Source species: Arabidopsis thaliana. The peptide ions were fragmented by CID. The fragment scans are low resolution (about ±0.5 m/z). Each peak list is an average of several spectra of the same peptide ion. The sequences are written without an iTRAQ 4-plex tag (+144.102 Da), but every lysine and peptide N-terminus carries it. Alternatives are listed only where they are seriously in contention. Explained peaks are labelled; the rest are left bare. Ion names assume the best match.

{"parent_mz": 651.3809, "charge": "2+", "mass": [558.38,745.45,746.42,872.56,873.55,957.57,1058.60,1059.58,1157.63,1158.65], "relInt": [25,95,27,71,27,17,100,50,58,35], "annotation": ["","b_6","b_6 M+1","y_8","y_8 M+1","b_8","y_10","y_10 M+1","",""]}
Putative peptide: VGETVDLVGLR
Confidence in the match: highly likely, 90%
Other candidates: none
Modifications: only the fixed ones
Molecular formula: C54[13C]3H100N15[15N]O18
Theoretical neutral mass: 1300.7473 Da
Explained intensity: 77%
Source protein: Elongation factor Tu, chloroplastic (TUFA, P17745)
Order taken from the database: G2-E3, T4-D6, L7-V8, G9-R11